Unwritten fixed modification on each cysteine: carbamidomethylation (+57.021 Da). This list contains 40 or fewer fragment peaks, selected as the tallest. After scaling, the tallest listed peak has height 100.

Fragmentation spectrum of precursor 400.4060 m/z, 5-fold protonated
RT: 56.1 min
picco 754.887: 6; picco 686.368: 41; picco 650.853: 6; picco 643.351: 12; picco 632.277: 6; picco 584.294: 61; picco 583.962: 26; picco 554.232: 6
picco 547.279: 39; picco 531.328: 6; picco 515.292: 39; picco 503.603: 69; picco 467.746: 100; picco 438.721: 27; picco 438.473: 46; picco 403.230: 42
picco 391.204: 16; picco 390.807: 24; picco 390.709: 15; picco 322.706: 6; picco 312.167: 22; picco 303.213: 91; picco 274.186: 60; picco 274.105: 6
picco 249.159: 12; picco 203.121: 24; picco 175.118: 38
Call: MVQMHANQREEIKEVR
Confidence: 99%
Mods: none
Monoisotopic mass: 1996.9935 Da
Mass error: +0.1 ppm
Matched intensity: 40%
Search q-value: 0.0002
Taxon: Pseudomonas putida
Precursor neutral mass: 1996.994 Da
Ion assignments: y12^3 (503.603), y2 (274.186), y3 (403.230), y11^2 (686.368), y13^3 (547.279), y1 (175.118), a2 (203.121), y10^2 (650.853), y5^2 (322.706), y12^2 (754.887), y4 (531.328)

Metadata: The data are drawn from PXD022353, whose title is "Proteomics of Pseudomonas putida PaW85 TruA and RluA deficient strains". The sample is from Pseudomonas putida KT2440. Recorded for this sample: strain: PaW85 (KT2440 isogenic); material: whole cells; genotype: wild type; medium: M9 glucose + casamino acids; time: mid-log phase. Protease: trypsin. For these measurements the instrument was LTQ Orbitrap XL.